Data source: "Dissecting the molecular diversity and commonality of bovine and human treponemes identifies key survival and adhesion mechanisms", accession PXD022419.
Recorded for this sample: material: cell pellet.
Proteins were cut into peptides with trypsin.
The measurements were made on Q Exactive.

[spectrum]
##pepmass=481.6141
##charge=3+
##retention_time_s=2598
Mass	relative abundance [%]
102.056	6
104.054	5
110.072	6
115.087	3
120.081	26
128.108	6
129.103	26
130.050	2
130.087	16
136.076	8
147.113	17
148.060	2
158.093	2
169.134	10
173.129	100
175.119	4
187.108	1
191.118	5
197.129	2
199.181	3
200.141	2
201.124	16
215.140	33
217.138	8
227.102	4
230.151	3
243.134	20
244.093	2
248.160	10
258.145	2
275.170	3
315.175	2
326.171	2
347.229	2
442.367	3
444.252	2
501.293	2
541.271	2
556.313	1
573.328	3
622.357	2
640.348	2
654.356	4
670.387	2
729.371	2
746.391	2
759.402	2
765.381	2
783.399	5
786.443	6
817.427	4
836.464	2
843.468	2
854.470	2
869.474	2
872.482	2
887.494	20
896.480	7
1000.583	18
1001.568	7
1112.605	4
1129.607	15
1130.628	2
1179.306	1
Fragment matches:
y1 147.113
y2 248.160
y3 347.229
y5 573.328
y7 786.443
y8 887.494
y8^2+ 444.252
y9 1000.583
y10 1129.607
b2 201.124
y1-H2O 129.103
y1-NH3 130.087
y2-H2O 230.151
y8-H2O 869.474
y10-NH3 1112.605
y10-H2O^2+ 556.313
b12-NH3^2+ 640.348
a2 173.129
int(LT-H2O) 197.129
int(LT) 215.140
int(PE) 227.102
int(LE) 243.134
int(PEV) 326.171
imm. E 102.056
Best hit: SLLELTGRPEVTK, 0.99
Mods: none
Elemental formula: C63H111N17O21
Monoisotopic mass: 1441.8140 Da
Backbone bonds with an ion: 9 of 12
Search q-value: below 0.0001
Order not shown by the fragments: S1-L2, G7-R8, P9-E10